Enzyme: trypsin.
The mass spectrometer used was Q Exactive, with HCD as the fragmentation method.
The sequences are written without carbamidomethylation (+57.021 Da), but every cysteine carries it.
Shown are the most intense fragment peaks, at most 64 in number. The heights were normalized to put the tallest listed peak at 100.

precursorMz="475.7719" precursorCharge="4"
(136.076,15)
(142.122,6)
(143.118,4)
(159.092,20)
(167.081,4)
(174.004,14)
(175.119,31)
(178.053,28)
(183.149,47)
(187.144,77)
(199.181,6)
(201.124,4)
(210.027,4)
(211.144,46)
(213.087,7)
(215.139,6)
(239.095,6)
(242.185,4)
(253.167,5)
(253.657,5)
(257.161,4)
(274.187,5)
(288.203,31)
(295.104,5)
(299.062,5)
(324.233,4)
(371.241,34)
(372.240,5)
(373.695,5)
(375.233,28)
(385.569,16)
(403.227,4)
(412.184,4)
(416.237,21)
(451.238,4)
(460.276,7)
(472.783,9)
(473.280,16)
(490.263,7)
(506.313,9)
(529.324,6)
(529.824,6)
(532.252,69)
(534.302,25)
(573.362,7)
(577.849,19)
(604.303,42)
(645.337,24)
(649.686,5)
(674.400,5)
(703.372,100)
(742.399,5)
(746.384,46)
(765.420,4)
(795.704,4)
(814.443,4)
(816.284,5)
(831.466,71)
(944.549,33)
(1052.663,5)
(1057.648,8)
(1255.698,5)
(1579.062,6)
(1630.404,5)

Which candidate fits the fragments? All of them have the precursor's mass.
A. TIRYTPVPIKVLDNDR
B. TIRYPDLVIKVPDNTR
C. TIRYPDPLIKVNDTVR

C fits best. Matched b and y ion counts: 7 for A, 9 for B and 20 for C.

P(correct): 99%
Annotated peaks:
m/z 175.119: y1
m/z 274.187: y2
m/z 375.233: y3
m/z 490.263: y4
m/z 604.303: y5
m/z 703.372: y6
m/z 831.466: y7
m/z 416.237: y7^2+
m/z 944.549: y8
m/z 472.783: y8^2+
m/z 1057.648: y9
m/z 529.324: y9^2+
m/z 577.849: y10^2+
m/z 385.569: y10^3+
m/z 765.420: y13^2+
m/z 215.139: b2
m/z 371.241: b3
m/z 534.302: b4
m/z 746.384: b6
m/z 373.695: b6^2+
m/z 257.161: y2-NH3
m/z 814.443: y7-NH3
m/z 187.144: a2
m/z 183.149: PL-CO internal
m/z 201.124: TV internal
m/z 211.144: PL internal
m/z 213.087: PD internal
m/z 242.185: IK internal
m/z 532.252: RYPD internal
m/z 136.076: Y immonium
m/z 529.824: y9^2+ M+1